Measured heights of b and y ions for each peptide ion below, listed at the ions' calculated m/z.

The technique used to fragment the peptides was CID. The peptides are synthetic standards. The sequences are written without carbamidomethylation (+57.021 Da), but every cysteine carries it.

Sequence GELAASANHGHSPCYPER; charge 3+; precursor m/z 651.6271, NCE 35
(187.071 10) b2|(300.155 150) b3|(371.193 90) b4|(401.214 40) y3|(411.184 140) y6(2+)
(442.230 40) b5|(454.715 90) b10(2+)|(523.244 100) b11(2+)|(529.262 40) b6|(551.740 330) y9(2+)
(564.278 40) y4|(566.760 280) b12(2+)|(615.286 20) b13(2+)|(620.270 50) y10(2+)|(677.291 70) y11(2+)
(695.302 20) b14(2+)|(712.810 200) y12(2+)|(714.342 40) b8|(724.308 20) y5|(756.326 630) y13(2+)
(776.833 20) b15(2+)|(791.844 1000) y14(2+)|(821.361 210) y6|(827.363 920) y15(2+)|(851.401 30) b9
(883.905 420) y16(2+)|(889.881 160) b17(2+)|(908.393 90) y7|(1045.481 50) b11|(1132.513 30) b12

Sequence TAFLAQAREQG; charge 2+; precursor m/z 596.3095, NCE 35
(204.098 20) y2|(320.160 140) b3|(333.140 30) y3|(430.243 20) b8(2+)|(433.245 100) b4
(436.733 40) y8(2+)|(489.242 240) y4|(494.764 60) b9(2+)|(504.282 150) b5|(510.267 380) y9(2+)
(545.786 70) y10(2+)|(558.793 1000) b10(2+)|(560.279 260) y5|(632.340 100) b6|(688.337 310) y6
(703.377 120) b7|(759.374 350) y7|(859.478 180) b8|(872.458 160) y8|(988.521 110) b9
(1019.527 60) y9

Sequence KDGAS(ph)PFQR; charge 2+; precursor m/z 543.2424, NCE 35
(175.119 230) y1|(244.129 540) b2|(270.097 20) b5(2+)|(274.153 40) y4(2+)|(301.151 50) b3
(303.178 230) y2|(318.623 20) b6(2+)|(357.652 110) y5(2+)|(372.188 270) b4|(392.157 60) b7(2+)
(393.171 10) y6(2+)|(421.681 190) y7(2+)|(450.246 370) y3|(456.187 120) b8(2+)|(479.195 310) y8(2+)
(547.299 360) y4|(636.239 30) b6|(714.297 210) y5|(783.307 120) b7|(785.334 100) y6
(842.356 1000) y7|(911.366 180) b8|(957.383 800) y8

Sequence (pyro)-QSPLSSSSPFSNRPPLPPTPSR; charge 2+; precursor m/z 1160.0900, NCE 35
(359.204 30) y3|(409.208 50) b4|(496.240 40) b5|(557.304 30) y5|(616.349 20) y11(2+)
(654.357 500) y6|(659.865 40) y12(2+)|(767.441 20) y7|(776.873 10) b15(2+)|(781.926 190) y14(2+)
(825.442 110) y15(2+)|(854.389 10) b9|(864.494 70) y8|(868.958 90) y16(2+)|(881.942 20) b17(2+)
(912.474 80) y17(2+)|(955.990 80) y18(2+)|(961.547 1000) y9|(1001.457 10) b10|(1012.532 10) y19(2+)
(1061.058 230) y20(2+)|(1104.574 10) y21(2+)|(1117.648 40) y10|(1358.634 440) b13|(1562.844 10) y14
(1649.876 20) y15|(1665.823 320) b16|(1762.876 10) b17|(1960.976 40) b19

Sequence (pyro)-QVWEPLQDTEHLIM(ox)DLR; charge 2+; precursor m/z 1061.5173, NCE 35
(397.187 160) b3|(403.230 70) y3|(526.230 100) b4|(550.265 200) y4|(572.295 10) y9(2+)
(623.282 60) b5|(663.349 260) y5|(693.838 40) y11(2+)|(736.366 50) b6|(750.380 20) y12(2+)
(776.433 270) y6|(798.906 1000) y13(2+)|(863.427 180) y14(2+)|(864.425 70) b7|(913.492 470) y7
(917.919 20) b15(2+)|(956.467 250) y15(2+)|(979.452 70) b8|(1042.535 120) y8|(1080.500 160) b9
(1143.583 490) y9|(1258.610 520) y10|(1346.601 260) b11|(1386.668 230) y11|(1459.685 280) b12
(1499.752 50) y12|(1572.769 290) b13|(1596.805 370) y13|(1719.805 50) b14|(1834.832 430) b15
(1947.916 50) b16

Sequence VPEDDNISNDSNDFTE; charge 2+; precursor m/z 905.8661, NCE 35
(396.177 40) y3|(441.198 10) b4|(511.203 30) y4|(556.225 30) b5|(625.246 30) y5
(670.268 70) b6|(712.278 100) y6|(783.352 1000) b7|(827.305 180) y7|(870.384 160) b8
(941.348 130) y8|(984.427 190) b9|(1028.380 840) y9|(1099.454 180) b10|(1141.464 60) y10
(1186.486 50) b11|(1255.507 10) y11|(1300.529 80) b12|(1415.556 150) b13|(1562.624 320) b14

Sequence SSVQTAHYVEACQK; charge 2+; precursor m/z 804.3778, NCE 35
(275.171 30) y2|(402.198 30) b4|(435.202 160) y3|(487.241 20) b9(2+)|(503.246 20) b5
(506.239 440) y4|(517.740 40) y8(2+)|(551.762 20) b10(2+)|(553.258 20) y9(2+)|(574.283 40) b6
(587.280 40) b11(2+)|(603.782 80) y10(2+)|(635.282 350) y5|(667.812 160) y11(2+)|(711.342 270) b7
(717.346 300) y12(2+)|(731.325 10) b13(2+)|(734.350 390) y6|(760.862 90) y13(2+)|(874.405 310) b8
(897.413 670) y7|(973.474 400) b9|(1034.472 1000) y8|(1102.516 580) b10|(1105.510 460) y9
(1173.553 320) b11|(1206.557 470) y10|(1333.584 170) b12|(1334.616 120) y11|(1433.684 10) y12
(1461.643 130) b13

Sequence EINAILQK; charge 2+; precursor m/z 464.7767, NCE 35
(147.113 80) y1|(243.134 80) b2|(275.171 150) y2|(343.713 190) y6(2+)|(357.177 20) b3
(388.255 1000) y3|(400.255 30) y7(2+)|(428.214 50) b4|(501.340 850) y4|(541.298 40) b5
(572.377 180) y5|(654.382 20) b6|(686.420 300) y6|(782.441 30) b7

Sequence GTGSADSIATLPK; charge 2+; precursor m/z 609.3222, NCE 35
(244.166 310) y2|(303.130 10) b4|(321.713 20) y6(2+)|(357.250 250) y3|(374.167 90) b5
(422.742 20) y8(2+)|(458.297 200) y4|(489.194 100) b6|(501.777 110) y10(2+)|(529.334 420) y5
(530.288 80) y11(2+)|(576.226 100) b7|(580.812 1000) y12(2+)|(642.419 120) y6|(689.310 120) b8
(729.451 190) y7|(760.347 60) b9|(844.477 400) y8|(861.395 100) b10|(915.515 130) y9
(974.479 170) b11|(1071.532 30) b12

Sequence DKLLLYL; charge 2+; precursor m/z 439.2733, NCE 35
(132.102 220) y1|(244.129 140) b2|(295.165 980) y2|(357.213 80) b3|(373.726 300) b6(2+)
(408.249 850) y3|(470.297 680) b4|(521.333 50) y4|(583.381 910) b5|(634.417 340) y5
(746.445 1000) b6

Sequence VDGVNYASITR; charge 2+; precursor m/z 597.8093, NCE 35
(175.119 10) y1|(215.103 60) b2|(272.124 110) b3|(276.167 110) y2|(355.695 10) y6(2+)
(371.193 170) b4|(389.251 100) y3|(412.717 30) y7(2+)|(462.251 20) y8(2+)|(476.283 360) y4
(485.235 100) b5|(490.762 70) y9(2+)|(547.320 630) y5|(548.275 210) y10(2+)|(648.299 110) b6
(710.383 330) y6|(719.336 110) b7|(806.368 40) b8|(824.426 1000) y7|(919.452 30) b9
(923.495 40) y8|(980.516 260) y9|(1020.500 30) b10|(1095.543 40) y10

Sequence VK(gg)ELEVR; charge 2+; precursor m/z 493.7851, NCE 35
(175.119 110) y1|(274.187 600) y2|(342.214 180) b2|(357.195 10) b5(2+)|(403.230 160) y3
(444.251 400) y6(2+)|(471.256 180) b3|(516.314 220) y4|(584.340 60) b4|(645.357 1000) y5
(713.383 320) b5|(812.451 70) b6|(887.495 40) y6

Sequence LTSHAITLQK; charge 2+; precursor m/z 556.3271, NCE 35
(215.139 51) b2|(275.171 51) y2|(388.255 102) y3|(405.745 627) y7(2+)|(439.230 136) b4
(449.261 1000) y8(2+)|(483.274 34) b9(2+)|(489.303 458) y4|(499.785 542) y9(2+)|(510.267 254) b5
(602.387 407) y5|(623.351 305) b6|(673.424 712) y6|(724.399 136) b7|(810.483 237) y7
(837.483 153) b8|(897.515 458) y8|(965.541 322) b9|(998.563 34) y9

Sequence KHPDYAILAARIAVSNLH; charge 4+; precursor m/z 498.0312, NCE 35
(156.077 40) y1|(266.161 20) b2|(269.161 10) y2|(285.156 10) y5(2+)|(321.156 20) b5(2+)
(351.205 10) y10(3+)|(356.674 250) b6(2+)|(383.204 30) y3|(388.900 400) y11(3+)|(413.216 540) b7(2+)
(426.594 200) y12(3+)|(450.273 10) y13(3+)|(450.594 50) b12(3+)|(470.236 490) y4|(474.273 110) b13(3+)
(478.241 50) b4|(490.785 240) y9(2+)|(505.277 120) b9(2+)|(507.296 20) b14(3+)|(526.304 1000) y10(2+)
(536.307 10) b15(3+)|(540.795 20) b10(2+)|(569.304 80) y5|(574.321 40) b16(3+)|(575.321 130) y16(3+)
(582.846 980) y11(2+)|(618.846 30) b11(2+)|(621.008 90) y17(3+)|(639.388 420) y12(2+)|(640.341 100) y6
(641.304 50) b5|(675.388 90) b12(2+)|(710.907 70) b13(2+)|(712.341 240) b6|(753.425 60) y7
(756.438 30) y14(2+)|(760.441 20) b14(2+)|(825.425 240) b7|(860.978 20) b16(2+)